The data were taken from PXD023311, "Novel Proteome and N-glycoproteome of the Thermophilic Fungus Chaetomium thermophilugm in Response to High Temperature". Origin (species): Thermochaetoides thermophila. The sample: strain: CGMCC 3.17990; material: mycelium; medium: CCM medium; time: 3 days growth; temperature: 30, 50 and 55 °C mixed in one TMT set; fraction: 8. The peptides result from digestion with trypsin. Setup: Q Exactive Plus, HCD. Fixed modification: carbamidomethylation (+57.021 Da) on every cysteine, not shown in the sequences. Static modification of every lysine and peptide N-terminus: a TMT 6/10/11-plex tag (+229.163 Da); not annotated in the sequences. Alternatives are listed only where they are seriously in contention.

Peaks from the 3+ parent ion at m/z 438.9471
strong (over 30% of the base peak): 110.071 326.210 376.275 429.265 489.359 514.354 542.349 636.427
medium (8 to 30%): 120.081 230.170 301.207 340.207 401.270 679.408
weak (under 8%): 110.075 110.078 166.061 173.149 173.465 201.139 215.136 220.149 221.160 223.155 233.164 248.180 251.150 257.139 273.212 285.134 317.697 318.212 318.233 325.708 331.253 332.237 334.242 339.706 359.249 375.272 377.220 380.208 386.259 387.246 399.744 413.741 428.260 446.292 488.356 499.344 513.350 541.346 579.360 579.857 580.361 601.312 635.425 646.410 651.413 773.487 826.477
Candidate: AQLHFIK (99%)
Elemental formula: C57[13C]8H105N13[15N]2O13
Calculated monoisotopic mass: 1313.8225 Da
Precursor error: -2.3 ppm
Bond coverage: 6 of 6
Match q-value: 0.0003
Protein: Mitochondrial import receptor subunit-like protein (CTHT_0062880, G0SE88)
Location: 410-416
Species: Chaetomium thermophilum
Neutral mass: 1313.819 Da
Stretches of unproven order: none
Ions assigned: 110.071 (H immonium), 542.349 (b3), 429.265 (b2), 636.427 (y3), 489.359 (y2), 376.275 (y1), 514.354 (a3), 340.207 (b4++), 230.170 (tag ion), 120.081 (F immonium), 679.408 (b4), 301.207 (b1), 401.270 (a2), 773.487 (y4), 651.413 (a4), 413.741 (b5++), 387.246 (y4++), 257.139 (int HF-CO), 285.134 (int HF), 273.212 (a1), 223.155 (int LH-CO), 826.477 (b5), 359.249 (y1-NH3), 251.150 (int LH)